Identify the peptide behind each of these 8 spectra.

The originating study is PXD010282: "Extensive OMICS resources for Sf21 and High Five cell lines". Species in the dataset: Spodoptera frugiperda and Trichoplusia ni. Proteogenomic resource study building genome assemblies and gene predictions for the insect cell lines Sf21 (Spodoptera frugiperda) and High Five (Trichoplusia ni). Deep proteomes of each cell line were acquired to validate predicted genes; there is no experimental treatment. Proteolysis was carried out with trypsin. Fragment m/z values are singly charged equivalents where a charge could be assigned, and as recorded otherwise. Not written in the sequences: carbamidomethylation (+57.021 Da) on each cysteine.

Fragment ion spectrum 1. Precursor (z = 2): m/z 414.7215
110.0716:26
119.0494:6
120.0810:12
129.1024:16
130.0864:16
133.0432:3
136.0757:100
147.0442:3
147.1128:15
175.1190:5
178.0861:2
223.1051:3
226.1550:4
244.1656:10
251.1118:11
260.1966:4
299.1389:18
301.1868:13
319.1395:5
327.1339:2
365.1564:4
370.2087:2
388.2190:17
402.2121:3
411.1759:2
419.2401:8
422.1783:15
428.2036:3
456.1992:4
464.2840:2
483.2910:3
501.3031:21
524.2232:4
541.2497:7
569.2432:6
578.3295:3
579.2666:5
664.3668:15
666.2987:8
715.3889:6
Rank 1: [+42.0106]-AHNGFLK
Confidence: 95%
Competing matches: nothing close
Modifications: acetylation on the N-terminus | Formula: C38H57N11O10 | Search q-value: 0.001 | Protein: cystathionine gamma-lyase (LOC118272150, A0A2H1VG61) | Measured neutral mass: 827.428 Da
Identified fragments:
110.0716:26 [H immonium]
119.0494:6 [unknown]
120.0810:12 [F immonium]
129.1024:16 [y1-H2O]
130.0864:16 [y1-NH3]
133.0432:3 [unknown]
136.0757:100 [unknown]
147.0442:3 [unknown]
147.1128:15 [y1]
175.1190:5 [unknown]
178.0861:2 [unknown]
223.1051:3 [unknown]
226.1550:4 [unknown]
244.1656:10 [unknown]
251.1118:11 [b2]
260.1966:4 [y2]
299.1389:18 [unknown]
301.1868:13 [unknown]
319.1395:5 [int. NGF]
327.1339:2 [unknown]
365.1564:4 [b3]
370.2087:2 [unknown]
388.2190:17 [unknown]
402.2121:3 [unknown]
411.1759:2 [unknown]
419.2401:8 [unknown]
422.1783:15 [b4]
428.2036:3 [unknown]
456.1992:4 [int. HNGF]
464.2840:2 [y4]
483.2910:3 [unknown]
501.3031:21 [unknown]
524.2232:4 [unknown]
541.2497:7 [a5]
569.2432:6 [b5]
578.3295:3 [y5]
579.2666:5 [unknown]
664.3668:15 [unknown]
666.2987:8 [unknown]
715.3889:6 [y6]
Looks chimeric with: YYLSGPK, charge 2, m/z 414.22; its peaks: 244.1656 y2; 301.1868 y3; 327.1339 b2; 388.2190 y4; 501.3031 y5; 664.3668 y6

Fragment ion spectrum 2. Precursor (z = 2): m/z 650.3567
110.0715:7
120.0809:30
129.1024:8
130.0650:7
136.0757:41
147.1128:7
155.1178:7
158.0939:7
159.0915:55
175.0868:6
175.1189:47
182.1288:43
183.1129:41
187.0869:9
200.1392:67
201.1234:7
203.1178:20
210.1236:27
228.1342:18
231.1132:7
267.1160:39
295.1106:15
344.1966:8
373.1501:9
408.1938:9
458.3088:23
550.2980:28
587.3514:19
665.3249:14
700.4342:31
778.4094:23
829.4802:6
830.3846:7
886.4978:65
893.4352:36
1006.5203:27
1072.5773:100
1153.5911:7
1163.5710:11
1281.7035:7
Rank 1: QVWGELEALVR
Confidence: 99%
Competing matches: nothing close
Modifications: none | Formula: C59H94N16O17 | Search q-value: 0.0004 | Measured neutral mass: 1298.699 Da
Identified fragments:
110.0715:7 [unknown]
120.0809:30 [unknown]
129.1024:8 [unknown]
130.0650:7 [unknown]
136.0757:41 [unknown]
147.1128:7 [unknown]
155.1178:7 [unknown]
158.0939:7 [y1-NH3]
159.0915:55 [W immonium]
175.0868:6 [unknown]
175.1189:47 [y1]
182.1288:43 [unknown]
183.1129:41 [unknown]
187.0869:9 [unknown]
200.1392:67 [a2]
201.1234:7 [unknown]
203.1178:20 [unknown]
210.1236:27 [b2-H2O]
228.1342:18 [b2]
231.1132:7 [unknown]
267.1160:39 [unknown]
295.1106:15 [unknown]
344.1966:8 [unknown]
373.1501:9 [int. WGE]
408.1938:9 [unknown]
458.3088:23 [y4]
550.2980:28 [unknown]
587.3514:19 [y5]
665.3249:14 [unknown]
700.4342:31 [y6]
778.4094:23 [unknown]
829.4802:6 [y7]
830.3846:7 [unknown]
886.4978:65 [y8]
893.4352:36 [unknown]
1006.5203:27 [unknown]
1072.5773:100 [y9]
1153.5911:7 [unknown]
1163.5710:11 [unknown]
1281.7035:7 [unknown]

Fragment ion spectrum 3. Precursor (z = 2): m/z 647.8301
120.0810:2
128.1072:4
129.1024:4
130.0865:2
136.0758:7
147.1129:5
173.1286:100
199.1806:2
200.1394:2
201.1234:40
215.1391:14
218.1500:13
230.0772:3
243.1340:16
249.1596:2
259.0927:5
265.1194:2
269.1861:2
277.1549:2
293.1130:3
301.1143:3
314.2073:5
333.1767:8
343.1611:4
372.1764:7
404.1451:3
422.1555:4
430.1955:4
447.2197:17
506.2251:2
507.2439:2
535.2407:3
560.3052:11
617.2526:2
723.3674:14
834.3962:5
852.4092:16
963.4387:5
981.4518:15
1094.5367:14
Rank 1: SILEEYLNDAK
Confidence: 99%
Competing matches: nothing close
Modifications: none | Formula: C57H91N13O21 | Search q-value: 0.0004 | Measured neutral mass: 1293.646 Da
Identified fragments:
120.0810:2 [unknown]
128.1072:4 [unknown]
129.1024:4 [y1-H2O]
130.0865:2 [y1-NH3]
136.0758:7 [Y immonium]
147.1129:5 [y1]
173.1286:100 [a2]
199.1806:2 [unknown]
200.1394:2 [y2-H2O]
201.1234:40 [b2]
215.1391:14 [int. LE-CO]
218.1500:13 [y2]
230.0772:3 [int. ND]
243.1340:16 [int. LE]
249.1596:2 [int. YL-CO]
259.0927:5 [int. EE]
265.1194:2 [int. EY-CO]
269.1861:2 [unknown]
277.1549:2 [int. YL]
293.1130:3 [int. EY]
301.1143:3 [int. NDA]
314.2073:5 [b3]
333.1767:8 [y3]
343.1611:4 [int. LND]
372.1764:7 [int. LEE]
404.1451:3 [int. EEY-H2O]
422.1555:4 [int. EEY]
430.1955:4 [y4-NH3]
447.2197:17 [y4]
506.2251:2 [int. YLND]
507.2439:2 [unknown]
535.2407:3 [int. LEEY]
560.3052:11 [y5]
617.2526:2 [unknown]
723.3674:14 [y6]
834.3962:5 [y7-H2O]
852.4092:16 [y7]
963.4387:5 [y8-H2O]
981.4518:15 [y8]
1094.5367:14 [y9]

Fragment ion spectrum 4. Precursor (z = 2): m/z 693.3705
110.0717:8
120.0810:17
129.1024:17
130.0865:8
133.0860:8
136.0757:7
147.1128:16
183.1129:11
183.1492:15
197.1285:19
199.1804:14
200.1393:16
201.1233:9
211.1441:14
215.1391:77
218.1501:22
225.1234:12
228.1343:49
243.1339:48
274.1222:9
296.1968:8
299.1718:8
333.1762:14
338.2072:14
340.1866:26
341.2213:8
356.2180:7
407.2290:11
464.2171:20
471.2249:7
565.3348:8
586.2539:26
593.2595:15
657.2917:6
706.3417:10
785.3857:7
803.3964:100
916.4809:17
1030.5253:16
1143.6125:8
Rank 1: ELLNLPLEMDAK
Confidence: 99%
Competing matches: nothing close
Modifications: none | Formula: C61H104N14O20S | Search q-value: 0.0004 | Measured neutral mass: 1384.726 Da
Identified fragments:
110.0717:8 [unknown]
120.0810:17 [unknown]
129.1024:17 [y1-H2O]
130.0865:8 [y1-NH3]
133.0860:8 [unknown]
136.0757:7 [unknown]
147.1128:16 [y1]
183.1129:11 [unknown]
183.1492:15 [int. LP-CO]
197.1285:19 [unknown]
199.1804:14 [unknown]
200.1393:16 [y2-H2O]
201.1233:9 [y2-NH3]
211.1441:14 [int. LP]
215.1391:77 [a2]
218.1501:22 [y2]
225.1234:12 [b2-H2O]
228.1343:49 [int. LN]
243.1339:48 [b2]
274.1222:9 [unknown]
296.1968:8 [unknown]
299.1718:8 [unknown]
333.1762:14 [y3]
338.2072:14 [b3-H2O]
340.1866:26 [int. PLE]
341.2213:8 [int. LLN]
356.2180:7 [b3]
407.2290:11 [unknown]
464.2171:20 [y4]
471.2249:7 [int. PLEM]
565.3348:8 [b5-H2O]
586.2539:26 [int. PLEMD]
593.2595:15 [y5]
657.2917:6 [int. PLEMDA]
706.3417:10 [y6]
785.3857:7 [y7-H2O]
803.3964:100 [y7]
916.4809:17 [y8]
1030.5253:16 [y9]
1143.6125:8 [y10]

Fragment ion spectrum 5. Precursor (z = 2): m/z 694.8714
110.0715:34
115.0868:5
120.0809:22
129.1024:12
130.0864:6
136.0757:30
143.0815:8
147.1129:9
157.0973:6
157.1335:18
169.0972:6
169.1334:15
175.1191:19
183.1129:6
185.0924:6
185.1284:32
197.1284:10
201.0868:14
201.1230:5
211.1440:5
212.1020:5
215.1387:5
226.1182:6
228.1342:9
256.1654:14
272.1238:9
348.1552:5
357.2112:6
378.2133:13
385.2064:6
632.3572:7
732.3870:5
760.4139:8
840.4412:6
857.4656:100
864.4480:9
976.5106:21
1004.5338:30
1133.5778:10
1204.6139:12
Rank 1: LAAEFPQCALLR
Confidence: 99%
Competing matches: nothing close
Modifications: only the fixed ones | Formula: C62H101N17O17S | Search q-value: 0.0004 | Measured neutral mass: 1387.728 Da
Identified fragments:
110.0715:34 [unknown]
115.0868:5 [int. AA-CO]
120.0809:22 [F immonium]
129.1024:12 [unknown]
130.0864:6 [unknown]
136.0757:30 [unknown]
143.0815:8 [int. AA]
147.1129:9 [unknown]
157.0973:6 [unknown]
157.1335:18 [a2]
169.0972:6 [unknown]
169.1334:15 [unknown]
175.1191:19 [y1]
183.1129:6 [unknown]
185.0924:6 [unknown]
185.1284:32 [b2]
197.1284:10 [unknown]
201.0868:14 [int. AE]
201.1230:5 [unknown]
211.1440:5 [unknown]
212.1020:5 [unknown]
215.1387:5 [unknown]
226.1182:6 [int. PQ]
228.1342:9 [unknown]
256.1654:14 [b3]
272.1238:9 [int. AAE]
348.1552:5 [int. AEF]
357.2112:6 [a4]
378.2133:13 [unknown]
385.2064:6 [b4]
632.3572:7 [y5]
732.3870:5 [unknown]
760.4139:8 [y6]
840.4412:6 [y7-NH3]
857.4656:100 [y7]
864.4480:9 [unknown]
976.5106:21 [unknown]
1004.5338:30 [y8]
1133.5778:10 [y9]
1204.6139:12 [y10]

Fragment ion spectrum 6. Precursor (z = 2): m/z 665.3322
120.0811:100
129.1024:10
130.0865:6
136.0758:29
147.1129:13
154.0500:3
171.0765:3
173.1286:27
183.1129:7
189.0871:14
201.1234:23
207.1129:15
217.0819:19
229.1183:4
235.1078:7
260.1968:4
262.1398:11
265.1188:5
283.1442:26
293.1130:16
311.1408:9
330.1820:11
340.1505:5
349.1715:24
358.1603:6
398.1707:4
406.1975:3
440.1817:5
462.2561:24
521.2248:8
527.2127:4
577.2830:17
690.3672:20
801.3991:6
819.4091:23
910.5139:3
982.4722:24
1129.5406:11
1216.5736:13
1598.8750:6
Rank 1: ISFYELDLSDK
Confidence: 99%
Competing matches: nothing close
Modifications: none | Formula: C61H92N12O21 | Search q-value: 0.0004 | Measured neutral mass: 1328.650 Da
Identified fragments:
120.0811:100 [F immonium]
129.1024:10 [y1-H2O]
130.0865:6 [y1-NH3]
136.0758:29 [Y immonium]
147.1129:13 [y1]
154.0500:3 [unknown]
171.0765:3 [unknown]
173.1286:27 [a2]
183.1129:7 [b2-H2O]
189.0871:14 [unknown]
201.1234:23 [b2]
207.1129:15 [int. SF-CO]
217.0819:19 [unknown]
229.1183:4 [int. LD]
235.1078:7 [int. SF]
260.1968:4 [unknown]
262.1398:11 [y2]
265.1188:5 [int. YE-CO]
283.1442:26 [int. FY-CO]
293.1130:16 [int. YE]
311.1408:9 [int. FY]
330.1820:11 [b3-H2O]
340.1505:5 [int. ELD-H2O]
349.1715:24 [y3]
358.1603:6 [int. ELD]
398.1707:4 [int. SFY]
406.1975:3 [int. YEL]
440.1817:5 [int. FYE]
462.2561:24 [y4]
521.2248:8 [int. YELD]
527.2127:4 [int. SFYE]
577.2830:17 [y5]
690.3672:20 [y6]
801.3991:6 [y7-H2O]
819.4091:23 [y7]
910.5139:3 [unknown]
982.4722:24 [y8]
1129.5406:11 [y9]
1216.5736:13 [y10]
1598.8750:6 [unknown]

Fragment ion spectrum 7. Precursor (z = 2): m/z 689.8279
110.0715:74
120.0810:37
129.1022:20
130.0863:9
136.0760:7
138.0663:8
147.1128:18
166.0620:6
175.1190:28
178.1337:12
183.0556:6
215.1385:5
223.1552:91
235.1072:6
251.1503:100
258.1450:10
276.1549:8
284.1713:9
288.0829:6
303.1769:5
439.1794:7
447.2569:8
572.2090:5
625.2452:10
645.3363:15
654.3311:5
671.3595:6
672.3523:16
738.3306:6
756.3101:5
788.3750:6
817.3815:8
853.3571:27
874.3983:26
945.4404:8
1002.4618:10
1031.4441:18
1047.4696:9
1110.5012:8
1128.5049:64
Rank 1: HLPPEDGEIDEK
Confidence: 90%
Competing matches: nothing close
Modifications: none | Formula: C59H91N15O23 | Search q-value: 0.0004 | Measured neutral mass: 1377.641 Da
Identified fragments:
110.0715:74 [H immonium]
120.0810:37 [unknown]
129.1022:20 [y1-H2O]
130.0863:9 [y1-NH3]
136.0760:7 [unknown]
138.0663:8 [unknown]
147.1128:18 [y1]
166.0620:6 [unknown]
175.1190:28 [unknown]
178.1337:12 [unknown]
183.0556:6 [unknown]
215.1385:5 [unknown]
223.1552:91 [a2]
235.1072:6 [unknown]
251.1503:100 [b2]
258.1450:10 [y2-H2O]
276.1549:8 [y2]
284.1713:9 [unknown]
288.0829:6 [unknown]
303.1769:5 [unknown]
439.1794:7 [int. PPED]
447.2569:8 [unknown]
572.2090:5 [unknown]
625.2452:10 [int. PPEDGE]
645.3363:15 [unknown]
654.3311:5 [unknown]
671.3595:6 [unknown]
672.3523:16 [unknown]
738.3306:6 [unknown]
756.3101:5 [unknown]
788.3750:6 [unknown]
817.3815:8 [unknown]
853.3571:27 [unknown]
874.3983:26 [unknown]
945.4404:8 [unknown]
1002.4618:10 [unknown]
1031.4441:18 [y9]
1047.4696:9 [unknown]
1110.5012:8 [y10-H2O]
1128.5049:64 [y10]

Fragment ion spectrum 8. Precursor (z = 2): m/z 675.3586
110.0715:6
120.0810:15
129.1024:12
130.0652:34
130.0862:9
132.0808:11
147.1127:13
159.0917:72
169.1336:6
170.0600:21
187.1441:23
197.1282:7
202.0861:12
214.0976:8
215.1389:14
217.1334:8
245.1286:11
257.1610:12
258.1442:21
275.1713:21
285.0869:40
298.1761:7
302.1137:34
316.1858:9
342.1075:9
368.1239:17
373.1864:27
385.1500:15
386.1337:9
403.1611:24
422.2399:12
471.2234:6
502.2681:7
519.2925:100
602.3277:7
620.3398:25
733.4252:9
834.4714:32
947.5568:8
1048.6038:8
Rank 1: WDTITLTPFQK
Confidence: 99%
Competing matches: nothing close
Modifications: none | Formula: C64H96N14O18 | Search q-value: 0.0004 | Measured neutral mass: 1348.703 Da
Identified fragments:
110.0715:6 [unknown]
120.0810:15 [F immonium]
129.1024:12 [y1-H2O]
130.0652:34 [unknown]
130.0862:9 [y1-NH3]
132.0808:11 [unknown]
147.1127:13 [y1]
159.0917:72 [W immonium]
169.1336:6 [unknown]
170.0600:21 [unknown]
187.1441:23 [int. TI-CO]
197.1282:7 [int. TI-H2O]
202.0861:12 [unknown]
214.0976:8 [unknown]
215.1389:14 [int. TI]
217.1334:8 [int. PF-CO]
245.1286:11 [int. PF]
257.1610:12 [y2-H2O]
258.1442:21 [y2-NH3]
275.1713:21 [y2]
285.0869:40 [unknown]
298.1761:7 [int. TIT-H2O]
302.1137:34 [b2]
316.1858:9 [int. TIT]
342.1075:9 [unknown]
368.1239:17 [unknown]
373.1864:27 [int. PFQ]
385.1500:15 [b3-H2O]
386.1337:9 [unknown]
403.1611:24 [b3]
422.2399:12 [y3]
471.2234:6 [unknown]
502.2681:7 [y4-NH3]
519.2925:100 [y4]
602.3277:7 [y5-H2O]
620.3398:25 [y5]
733.4252:9 [y6]
834.4714:32 [y7]
947.5568:8 [y8]
1048.6038:8 [y9]